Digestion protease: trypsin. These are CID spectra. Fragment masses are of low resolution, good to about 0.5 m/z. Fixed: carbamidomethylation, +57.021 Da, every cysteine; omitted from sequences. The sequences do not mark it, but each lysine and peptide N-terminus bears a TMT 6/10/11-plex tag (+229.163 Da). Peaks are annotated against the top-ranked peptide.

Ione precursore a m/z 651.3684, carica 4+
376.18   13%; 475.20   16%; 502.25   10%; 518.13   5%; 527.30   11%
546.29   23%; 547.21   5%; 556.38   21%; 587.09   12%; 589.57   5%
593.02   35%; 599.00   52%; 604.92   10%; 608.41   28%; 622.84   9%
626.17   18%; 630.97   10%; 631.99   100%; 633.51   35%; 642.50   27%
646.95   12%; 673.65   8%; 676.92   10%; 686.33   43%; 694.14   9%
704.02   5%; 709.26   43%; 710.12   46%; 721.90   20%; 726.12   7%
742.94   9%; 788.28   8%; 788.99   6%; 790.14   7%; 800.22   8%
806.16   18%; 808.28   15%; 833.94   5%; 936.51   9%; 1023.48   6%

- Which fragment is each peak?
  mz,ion
376.18,y1
475.20,y2
546.29,y3
709.26,y4
808.28,y5
936.51,y6
1023.48,y7
694.14,y10++
800.22,y12++
633.51,y15+++
502.25,b7++
608.41,b9++
721.90,b11++
527.30,b12+++
833.94,b13++
556.38,b13+++
599.00,b14+++
631.99,b15+++
686.33,b16+++
710.12,b17+++
742.94,y11-H2O++ or b18+++
646.95,precursor-H2O++++
547.21,y3 13C

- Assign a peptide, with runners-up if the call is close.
  RFTAQGLPDLNHSQVYAVK
Confidence: secure
Alternatives: none in contention

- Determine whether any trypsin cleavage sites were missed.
  After R1; 1 in total.

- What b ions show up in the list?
  b7, b9, b11, b12, b13, b14, b15, b16 and b17.

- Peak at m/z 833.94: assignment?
  What appears at m/z 833.94 is b13++, namely the first 13 residues (RFTAQGLPDLNHS), charge 2+.